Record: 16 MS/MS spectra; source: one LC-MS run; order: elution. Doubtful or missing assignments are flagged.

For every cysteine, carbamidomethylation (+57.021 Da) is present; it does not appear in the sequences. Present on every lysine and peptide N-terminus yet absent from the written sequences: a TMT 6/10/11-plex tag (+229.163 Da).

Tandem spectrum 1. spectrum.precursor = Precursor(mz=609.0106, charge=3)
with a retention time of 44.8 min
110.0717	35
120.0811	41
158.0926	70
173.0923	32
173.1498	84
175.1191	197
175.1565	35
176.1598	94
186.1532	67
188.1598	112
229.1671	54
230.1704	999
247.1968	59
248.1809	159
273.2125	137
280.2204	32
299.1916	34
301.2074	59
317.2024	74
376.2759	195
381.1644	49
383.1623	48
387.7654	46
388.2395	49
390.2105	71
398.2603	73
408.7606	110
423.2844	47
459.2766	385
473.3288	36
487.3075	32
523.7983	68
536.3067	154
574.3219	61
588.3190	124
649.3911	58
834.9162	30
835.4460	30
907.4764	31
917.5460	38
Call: KGGTDEEICK at M+1, 99%
Elemental formula: C69[13C]12H137N16[15N]3O25S; Matched intensity: 50%; Precursor neutral mass: 1824.010 Da (M+1 peak)
Peak assignments: 230.1704 = intact tag | 459.2766 = b5(2+) | 376.2759 = y1 | 536.3067 = y2 | 588.3190 = b7(2+) | 523.7983 = b6(2+) | 649.3911 = y3 | 917.5460 = b5 | 907.4764 = y5

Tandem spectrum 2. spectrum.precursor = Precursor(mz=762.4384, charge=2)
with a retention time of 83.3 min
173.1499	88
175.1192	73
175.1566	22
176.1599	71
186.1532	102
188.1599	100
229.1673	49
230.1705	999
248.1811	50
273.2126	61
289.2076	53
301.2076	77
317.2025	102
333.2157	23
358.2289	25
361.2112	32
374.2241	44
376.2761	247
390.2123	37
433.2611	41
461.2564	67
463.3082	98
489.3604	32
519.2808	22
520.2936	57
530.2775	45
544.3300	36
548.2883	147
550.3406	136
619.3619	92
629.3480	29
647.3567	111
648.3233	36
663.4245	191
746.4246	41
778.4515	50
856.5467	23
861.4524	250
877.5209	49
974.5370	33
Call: SGSSVVDISSK, 99%
Elemental formula: C59[13C]8H116N14[15N]2O23; Matched intensity: 75%; Precursor neutral mass: 1522.862 Da; Peptide ends: one end was not made by the enzyme
Peak assignments: 230.1705 = intact tag | 861.4524 = b7 | 376.2761 = y1 | 663.4245 = y4 | 548.2883 = b4 | 550.3406 = y3 | 647.3567 = b5 | 317.2025 = b1 | 463.3082 = y2 | 619.3619 = a5 | 461.2564 = b3 | 520.2936 = a4 | 289.2076 = a1 | 778.4515 = y5 | 877.5209 = y6 | 530.2775 = b4-H2O | 374.2241 = b2 | 433.2611 = a3 | 746.4246 = b6 | 974.5370 = b8 | 629.3480 = b5-H2O

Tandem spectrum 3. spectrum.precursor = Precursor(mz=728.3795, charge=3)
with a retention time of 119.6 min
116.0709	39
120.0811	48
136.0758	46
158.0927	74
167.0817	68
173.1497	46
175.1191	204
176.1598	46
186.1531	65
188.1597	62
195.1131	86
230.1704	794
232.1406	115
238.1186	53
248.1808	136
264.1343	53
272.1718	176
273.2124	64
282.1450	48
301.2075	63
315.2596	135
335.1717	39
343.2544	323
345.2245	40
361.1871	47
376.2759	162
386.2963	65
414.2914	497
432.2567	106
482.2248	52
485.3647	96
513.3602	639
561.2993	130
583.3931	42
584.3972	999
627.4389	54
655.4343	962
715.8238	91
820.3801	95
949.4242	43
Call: LAVAAPPPSAEEGSDESIGR at M+1, 99%
Elemental formula: C90[13C]4H153N24[15N]O34; Matched intensity: 83%; Species: Emiliania huxleyi; Precursor neutral mass: 2182.117 Da (M+1 peak)
Peak assignments: 584.3972 = b4 | 655.4343 = b5 | 230.1704 = intact tag | 513.3602 = b3 | 414.2914 = b2 | 343.2544 = b1 | 175.1191 = y1 | 315.2596 = a1 | 561.2993 = y5 | 232.1406 = y2 | 432.2567 = y4 | 485.3647 = a3 | 820.3801 = y8 | 715.8238 = y14(2+) | 195.1131 = int(PP) | 158.0927 = y1-NH3 | 386.2963 = a2 | 627.4389 = a5 | 264.1343 = int(PPS-H2O) | 482.2248 = int(PPSAE) | 282.1450 = int(PPS) | 949.4242 = y9 | 345.2245 = y3

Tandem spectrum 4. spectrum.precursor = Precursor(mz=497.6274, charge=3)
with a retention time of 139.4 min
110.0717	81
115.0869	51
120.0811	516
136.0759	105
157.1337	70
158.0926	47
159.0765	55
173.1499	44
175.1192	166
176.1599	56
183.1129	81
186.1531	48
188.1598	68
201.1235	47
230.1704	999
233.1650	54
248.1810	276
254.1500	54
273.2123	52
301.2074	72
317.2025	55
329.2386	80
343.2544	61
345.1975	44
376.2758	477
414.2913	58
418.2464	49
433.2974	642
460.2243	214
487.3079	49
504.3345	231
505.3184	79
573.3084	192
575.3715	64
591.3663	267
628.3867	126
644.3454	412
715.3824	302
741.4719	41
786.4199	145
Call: DDLAAAISAGK at M+1, 99%
Elemental formula: C59[13C]8H114N14[15N]2O21; Matched intensity: 65%; Precursor neutral mass: 1489.860 Da (M+1 peak)
Peak assignments: 230.1704 = intact tag | 433.2974 = y2 | 376.2758 = y1 | 644.3454 = b4 | 715.3824 = b5 | 591.3663 = y4 | 504.3345 = y3 | 460.2243 = b2 | 573.3084 = b3 | 786.4199 = b6 | 183.1129 = int(IS-H2O) | 317.2025 = a1 | 159.0765 = int(SA) | 487.3079 = y3-NH3 | 201.1235 = int(IS) | 345.1975 = b1

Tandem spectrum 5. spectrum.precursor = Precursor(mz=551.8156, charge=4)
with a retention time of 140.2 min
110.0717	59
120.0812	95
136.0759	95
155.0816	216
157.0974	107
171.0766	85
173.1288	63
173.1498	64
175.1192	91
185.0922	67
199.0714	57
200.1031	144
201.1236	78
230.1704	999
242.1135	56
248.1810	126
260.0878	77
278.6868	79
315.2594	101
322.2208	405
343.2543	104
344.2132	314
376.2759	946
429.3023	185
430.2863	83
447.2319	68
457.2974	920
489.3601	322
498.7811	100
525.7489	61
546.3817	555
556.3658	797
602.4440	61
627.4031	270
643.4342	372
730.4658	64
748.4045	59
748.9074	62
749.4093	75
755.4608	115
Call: NLVAQSDGATSSISPGLK at M+1, 99%
Elemental formula: C89[13C]8H165N23[15N]2O32; Matched intensity: 82%; Species: Emiliania huxleyi; Precursor neutral mass: 2203.233 Da (M+1 peak)
Peak assignments: 230.1704 = intact tag | 376.2759 = y1 | 457.2974 = b2 | 556.3658 = b3 | 546.3817 = y3 | 322.2208 = y4(2+) | 643.4342 = y4 | 489.3601 = y2 | 344.2132 = b1 | 627.4031 = b4 | 155.0816 = int(PG) | 429.3023 = a2 | 200.1031 = int(AQ) | 755.4608 = b5 | 157.0974 = int(SP-CO) | 201.1236 = int(SI) | 260.0878 = int(SDG) | 185.0922 = int(SP) | 730.4658 = y5 | 173.1288 = int(SI-CO) | 242.1135 = int(SPG)

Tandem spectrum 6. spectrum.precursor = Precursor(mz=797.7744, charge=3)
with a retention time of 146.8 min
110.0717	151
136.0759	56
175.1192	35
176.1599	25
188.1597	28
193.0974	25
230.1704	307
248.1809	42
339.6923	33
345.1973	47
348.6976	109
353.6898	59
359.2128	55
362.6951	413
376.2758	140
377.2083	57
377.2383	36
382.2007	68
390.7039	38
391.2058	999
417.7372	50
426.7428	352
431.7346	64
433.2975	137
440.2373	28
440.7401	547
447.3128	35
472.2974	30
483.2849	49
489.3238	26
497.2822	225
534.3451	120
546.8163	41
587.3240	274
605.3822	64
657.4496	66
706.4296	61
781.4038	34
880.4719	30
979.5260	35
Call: ELDHGVLVVGYGTDTATGK at M+1, 99%
Elemental formula: C100[13C]8H174N24[15N]2O34; Matched intensity: 78%; Precursor neutral mass: 2390.301 Da (M+1 peak)
Peak assignments: 391.2058 = b5(2+) | 440.7401 = b6(2+) | 362.6951 = b4(2+) | 230.1704 = intact tag | 587.3240 = b3 | 497.2822 = b7(2+) | 110.0717 = H immonium | 376.2758 = y1 | 433.2975 = y2 | 534.3451 = y3 | 382.2007 = b5-H2O(2+) | 605.3822 = y4 | 431.7346 = b6-H2O(2+) | 706.4296 = y5 | 353.6898 = b4-H2O(2+) | 136.0759 = Y immonium | 359.2128 = b1 | 546.8163 = b8(2+) | 979.5260 = y8 | 781.4038 = b5 | 472.2974 = b2 | 880.4719 = b6

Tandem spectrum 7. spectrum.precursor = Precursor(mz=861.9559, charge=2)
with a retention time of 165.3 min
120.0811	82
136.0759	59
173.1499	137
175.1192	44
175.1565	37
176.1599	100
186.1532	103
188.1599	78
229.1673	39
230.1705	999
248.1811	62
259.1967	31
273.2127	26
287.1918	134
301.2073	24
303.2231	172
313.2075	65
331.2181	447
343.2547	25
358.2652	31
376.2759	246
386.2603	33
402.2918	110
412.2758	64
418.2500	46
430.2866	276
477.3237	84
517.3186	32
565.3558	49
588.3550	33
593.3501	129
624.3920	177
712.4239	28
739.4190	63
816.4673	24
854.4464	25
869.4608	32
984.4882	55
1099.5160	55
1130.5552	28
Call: TVYFEDDFTK, 99%
Elemental formula: C75[13C]8H121N13[15N]2O24; Matched intensity: 74%; Precursor neutral mass: 1721.897 Da; Peptide ends: one end was not made by the enzyme
Peak assignments: 230.1705 = intact tag | 331.2181 = b1 | 430.2866 = b2 | 376.2759 = y1 | 624.3920 = y3 | 303.2231 = a1 | 593.3501 = b3 | 402.2918 = a2 | 477.3237 = y2 | 120.0811 = F immonium | 412.2758 = b2-H2O | 739.4190 = y4 | 136.0759 = Y immonium | 1099.5160 = b7 | 984.4882 = b6 | 565.3558 = a3 | 869.4608 = b5 | 358.2652 = y1-H2O | 1130.5552 = y7 | 854.4464 = y5

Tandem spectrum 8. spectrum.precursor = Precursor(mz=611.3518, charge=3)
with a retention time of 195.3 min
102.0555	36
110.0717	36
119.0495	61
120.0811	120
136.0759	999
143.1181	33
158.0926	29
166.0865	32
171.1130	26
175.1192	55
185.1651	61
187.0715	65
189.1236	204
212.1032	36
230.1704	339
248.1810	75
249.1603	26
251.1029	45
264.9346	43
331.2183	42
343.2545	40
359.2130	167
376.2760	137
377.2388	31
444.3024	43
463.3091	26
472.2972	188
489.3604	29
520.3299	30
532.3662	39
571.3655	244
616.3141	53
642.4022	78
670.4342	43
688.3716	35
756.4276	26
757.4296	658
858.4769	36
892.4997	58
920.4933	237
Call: ELSELGLADAAALTAR at M+2, 50%
Precursor neutral mass: 1831.034 Da (M+2 peak)
Peak assignments: 230.1704 = intact tag | 472.2972 = b2 | 359.2130 = b1 | 175.1192 = y1 | 444.3024 = a2 | 331.2183 = a1 | 102.0555 = E immonium | 858.4769 = b6 | 688.3716 = b4 | 158.0926 = y1-NH3

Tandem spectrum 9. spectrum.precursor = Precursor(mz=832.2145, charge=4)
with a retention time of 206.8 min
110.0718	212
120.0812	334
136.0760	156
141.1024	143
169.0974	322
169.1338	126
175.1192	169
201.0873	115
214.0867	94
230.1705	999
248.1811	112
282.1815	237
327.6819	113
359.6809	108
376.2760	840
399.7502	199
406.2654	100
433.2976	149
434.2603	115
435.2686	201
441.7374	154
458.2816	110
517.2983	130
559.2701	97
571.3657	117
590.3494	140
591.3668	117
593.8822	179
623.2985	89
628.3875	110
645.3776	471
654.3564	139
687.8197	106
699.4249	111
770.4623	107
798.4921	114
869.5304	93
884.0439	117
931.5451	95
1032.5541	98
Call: GFM[+15.9949]HLDNGQEAIPALIADAIKPGDK at M+1, 90%
Elemental formula: C140[13C]12H245N34[15N]3O43S; Matched intensity: 58%; Species: Emiliania huxleyi; Precursor neutral mass: 3324.829 Da (M+1 peak)
Peak assignments: 230.1705 = intact tag | 376.2760 = y1 | 645.3776 = y4 | 120.0812 = F immonium | 282.1815 = int(AIP) | 110.0718 = H immonium | 593.8822 = y7(2+) | 654.3564 = b4-CH4SO | 517.2983 = b3-CH4SO | 884.0439 = y13(2+) | 434.2603 = b2 | 458.2816 = y9(3+) | 359.6809 = b4(2+) | 687.8197 = b10(2+) | 406.2654 = a2 | 559.2701 = b8(2+) | 623.2985 = b9(2+)

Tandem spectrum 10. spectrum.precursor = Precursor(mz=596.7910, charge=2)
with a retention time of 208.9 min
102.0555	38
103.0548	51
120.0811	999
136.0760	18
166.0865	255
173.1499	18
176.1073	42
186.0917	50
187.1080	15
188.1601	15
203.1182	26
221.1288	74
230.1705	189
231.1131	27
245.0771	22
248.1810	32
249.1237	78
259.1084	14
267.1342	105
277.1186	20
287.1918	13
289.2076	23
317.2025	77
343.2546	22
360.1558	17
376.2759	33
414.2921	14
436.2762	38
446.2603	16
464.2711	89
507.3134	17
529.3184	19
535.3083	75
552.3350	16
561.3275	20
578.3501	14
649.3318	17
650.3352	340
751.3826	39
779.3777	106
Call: SFADEFTF, 99%
Elemental formula: C54[13C]4H78N9[15N]O17; Matched intensity: 82%; Species: Emiliania huxleyi; Precursor neutral mass: 1191.567 Da; Peptide ends: one end was not made by the enzyme
Peak assignments: 120.0811 = F immonium | 650.3352 = b4 | 166.0865 = y1 | 230.1705 = intact tag | 779.3777 = b5 | 267.1342 = y2 | 464.2711 = b2 | 249.1237 = y2-H2O | 317.2025 = b1 | 535.3083 = b3 | 751.3826 = a5 | 102.0555 = E immonium | 436.2762 = a2 | 289.2076 = a1 | 245.0771 = int(DE) | 277.1186 = int(EF) | 507.3134 = a3 | 446.2603 = b2-H2O | 259.1084 = int(EF-H2O)

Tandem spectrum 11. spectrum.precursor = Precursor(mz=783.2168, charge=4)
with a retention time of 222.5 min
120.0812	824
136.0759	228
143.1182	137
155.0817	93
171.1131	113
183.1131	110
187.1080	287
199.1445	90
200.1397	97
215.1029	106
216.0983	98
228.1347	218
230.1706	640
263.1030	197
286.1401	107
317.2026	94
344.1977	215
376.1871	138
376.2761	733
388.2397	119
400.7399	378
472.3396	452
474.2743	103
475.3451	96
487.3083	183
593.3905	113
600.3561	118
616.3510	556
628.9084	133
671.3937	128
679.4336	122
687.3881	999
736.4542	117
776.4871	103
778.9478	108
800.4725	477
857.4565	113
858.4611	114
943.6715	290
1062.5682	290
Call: SAVEALFDVQVVAVNTANQPLKK at M+1, 99%
Elemental formula: C133[13C]12H241N32[15N]3O40; Matched intensity: 79%; Species: Emiliania huxleyi; Precursor neutral mass: 3128.838 Da (M+1 peak)
Peak assignments: 687.3881 = b5 | 120.0812 = F immonium | 376.2761 = y1 | 230.1706 = intact tag | 616.3510 = b4 | 800.4725 = b6 | 472.3396 = y4(2+) | 943.6715 = y4 | 1062.5682 = b8 | 187.1080 = int(DV-CO) | 228.1347 = int(VQ) | 263.1030 = int(FD) | 487.3083 = b3 | 376.1871 = int(LFD) | 143.1182 = int(AV-CO) | 628.9084 = y7(2+) | 679.4336 = y8(2+) | 388.2397 = b2 | 736.4542 = y9(2+) | 593.3905 = y6(2+) | 171.1131 = int(AV) | 215.1029 = int(DV) | 216.0983 = int(NT) | 200.1397 = int(VQ-CO) | 317.2026 = b1 | 199.1445 = int(VV)

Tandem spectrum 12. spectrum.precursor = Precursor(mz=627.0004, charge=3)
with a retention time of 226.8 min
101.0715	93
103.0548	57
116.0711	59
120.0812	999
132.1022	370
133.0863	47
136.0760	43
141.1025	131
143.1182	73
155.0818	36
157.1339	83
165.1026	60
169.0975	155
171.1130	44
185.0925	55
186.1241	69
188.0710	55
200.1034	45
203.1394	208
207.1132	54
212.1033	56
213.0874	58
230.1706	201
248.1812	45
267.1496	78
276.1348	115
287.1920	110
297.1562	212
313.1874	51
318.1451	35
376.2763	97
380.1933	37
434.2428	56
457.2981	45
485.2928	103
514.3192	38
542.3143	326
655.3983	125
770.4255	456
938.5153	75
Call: GPTGLDPAQTSFFQAL, 99%
Elemental formula: C83[13C]4H132N19[15N]O26; Matched intensity: 81%; Species: Emiliania huxleyi; Precursor neutral mass: 1877.979 Da; Peptide ends: one end was not made by the enzyme
Peak assignments: 120.0812 = F immonium | 770.4255 = b6 | 132.1022 = y1 | 542.3143 = b4 | 297.1562 = int(PAQ) | 203.1394 = y2 | 230.1706 = intact tag | 169.0975 = int(PA) | 141.1025 = int(PA-CO) | 655.3983 = b5 | 276.1348 = int(FQ) | 287.1920 = b1 | 485.2928 = b3 | 101.0715 = Q immonium | 938.5153 = b8 | 143.1182 = int(GL-CO) | 213.0874 = int(DP) | 185.0925 = int(DP-CO) | 313.1874 = y3-H2O | 457.2981 = a3 | 200.1034 = int(AQ) | 171.1130 = int(GL) | 514.3192 = a4

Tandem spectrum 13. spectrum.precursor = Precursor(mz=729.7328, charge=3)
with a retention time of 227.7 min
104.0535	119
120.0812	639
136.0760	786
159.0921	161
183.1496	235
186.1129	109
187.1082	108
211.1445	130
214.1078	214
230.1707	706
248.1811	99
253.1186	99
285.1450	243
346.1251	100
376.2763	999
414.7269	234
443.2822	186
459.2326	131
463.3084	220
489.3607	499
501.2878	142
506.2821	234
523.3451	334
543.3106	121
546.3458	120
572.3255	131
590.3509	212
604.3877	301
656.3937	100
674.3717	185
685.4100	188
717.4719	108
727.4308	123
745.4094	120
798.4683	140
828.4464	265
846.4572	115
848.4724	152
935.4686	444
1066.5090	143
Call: QGQLAAPLFSFWM[+15.9949]SK at M+2, 55%
Precursor neutral mass: 2186.177 Da (M+2 peak)
Peak assignments: 376.2763 = y1 | 230.1707 = intact tag | 120.0812 = F immonium | 463.3084 = y2 | 159.0921 = W immonium | 798.4683 = b6 | 727.4308 = b5 | 543.3106 = b3 | 546.3458 = y3-CH4SO | 104.0535 = M immonium | 656.3937 = b4

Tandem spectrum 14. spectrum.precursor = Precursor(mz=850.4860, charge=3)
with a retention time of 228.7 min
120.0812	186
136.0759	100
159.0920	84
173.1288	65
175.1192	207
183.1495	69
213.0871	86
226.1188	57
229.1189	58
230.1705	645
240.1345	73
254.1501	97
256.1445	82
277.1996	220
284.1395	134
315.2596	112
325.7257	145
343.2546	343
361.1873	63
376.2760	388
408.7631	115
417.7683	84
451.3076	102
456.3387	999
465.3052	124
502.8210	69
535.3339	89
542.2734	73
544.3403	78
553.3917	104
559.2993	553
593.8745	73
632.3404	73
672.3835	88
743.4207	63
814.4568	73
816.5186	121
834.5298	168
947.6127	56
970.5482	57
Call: LLPPPSIGTVESASGVAALPWTR at M+1, 99%
Elemental formula: C114[13C]4H191N28[15N]O33; Matched intensity: 63%; Precursor neutral mass: 2548.436 Da (M+1 peak)
Peak assignments: 456.3387 = b2 | 230.1705 = intact tag | 559.2993 = y4 | 343.2546 = b1 | 175.1192 = y1 | 834.5298 = b6 | 284.1395 = int(PW) | 816.5186 = b6-H2O | 315.2596 = a1 | 553.3917 = b3 | 672.3835 = y5 | 159.0920 = W immonium | 256.1445 = int(PW-CO) | 542.2734 = y4-NH3 | 814.4568 = y7 | 743.4207 = y6 | 229.1189 = int(VE) | 970.5482 = y9 | 947.6127 = b7

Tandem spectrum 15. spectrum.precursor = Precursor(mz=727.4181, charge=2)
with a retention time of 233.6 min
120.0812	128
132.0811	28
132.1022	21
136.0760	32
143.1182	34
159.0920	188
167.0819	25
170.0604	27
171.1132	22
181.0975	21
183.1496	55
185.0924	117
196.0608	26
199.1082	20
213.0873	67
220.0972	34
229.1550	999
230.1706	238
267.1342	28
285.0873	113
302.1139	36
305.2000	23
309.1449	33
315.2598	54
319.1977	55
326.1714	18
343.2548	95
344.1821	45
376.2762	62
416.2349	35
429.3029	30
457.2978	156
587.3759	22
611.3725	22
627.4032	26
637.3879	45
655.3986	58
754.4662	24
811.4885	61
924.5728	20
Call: LNPTVGLWDPL, 99%
Elemental formula: C66[13C]4H109N14[15N]O18; Matched intensity: 76%; Species: Emiliania huxleyi; Precursor neutral mass: 1452.822 Da; Peptide ends: one end was not made by the enzyme
Peak assignments: 229.1550 = y2 | 230.1706 = intact tag | 159.0920 = W immonium | 457.2978 = b2 | 185.0924 = int(DP-CO) | 343.2548 = b1 | 213.0873 = int(DP) | 811.4885 = b6 | 655.3986 = b4 | 315.2598 = a1 | 344.1821 = y3 | 637.3879 = b4-H2O | 302.1139 = int(WD) | 143.1182 = int(GL-CO) | 429.3029 = a2 | 627.4032 = a4 | 754.4662 = b5 | 171.1132 = int(GL) | 181.0975 = int(PT-H2O) | 132.1022 = y1 | 199.1082 = int(PT) | 924.5728 = b7 | 326.1714 = y3-H2O

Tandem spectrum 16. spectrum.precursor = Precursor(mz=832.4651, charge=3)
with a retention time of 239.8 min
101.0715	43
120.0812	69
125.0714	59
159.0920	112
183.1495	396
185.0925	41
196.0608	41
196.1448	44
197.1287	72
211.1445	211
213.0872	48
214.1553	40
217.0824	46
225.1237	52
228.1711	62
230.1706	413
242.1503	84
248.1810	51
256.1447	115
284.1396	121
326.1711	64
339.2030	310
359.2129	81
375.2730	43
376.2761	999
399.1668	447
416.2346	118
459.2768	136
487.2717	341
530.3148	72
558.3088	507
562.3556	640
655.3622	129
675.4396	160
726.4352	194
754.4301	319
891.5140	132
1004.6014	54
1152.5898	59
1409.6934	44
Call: EGAAPVPWDPLQLSELWK at M+1, 99%
Elemental formula: C112[13C]8H182N24[15N]2O31; Matched intensity: 93%; Species: Emiliania huxleyi; Precursor neutral mass: 2494.373 Da (M+1 peak)
Peak assignments: 376.2761 = y1 | 562.3556 = y2 | 558.3088 = b4 | 399.1668 = int(PWD) | 230.1706 = intact tag | 183.1495 = int(PL-CO) | 487.2717 = b3 | 754.4301 = b6 | 339.2030 = int(PLQ) | 211.1445 = int(PL) | 726.4352 = a6 | 675.4396 = y3 | 459.2768 = a3 | 891.5140 = y5 | 655.3622 = b5 | 284.1396 = int(PW) | 416.2346 = b2 | 256.1447 = int(PW-CO) | 159.0920 = W immonium | 242.1503 = int(LQ) | 359.2129 = b1 | 197.1287 = int(PV) | 530.3148 = a4 | 326.1711 = int(DPL) | 1152.5898 = b9 | 1004.6014 = y6 | 213.0872 = int(DP) | 217.0824 = int(SE) | 101.0715 = Q immonium | 185.0925 = int(DP-CO) | 214.1553 = int(LQ-CO)

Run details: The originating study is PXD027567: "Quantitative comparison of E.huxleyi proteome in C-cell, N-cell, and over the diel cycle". Biological source: Emiliania huxleyi. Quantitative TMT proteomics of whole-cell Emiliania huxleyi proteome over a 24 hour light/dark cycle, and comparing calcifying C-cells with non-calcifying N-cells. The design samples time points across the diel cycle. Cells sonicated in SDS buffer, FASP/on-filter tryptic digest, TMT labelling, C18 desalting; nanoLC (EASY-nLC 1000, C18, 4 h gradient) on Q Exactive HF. Digestion protease: trypsin. The spectra come from Q Exactive HF, and fragmentation was by HCD.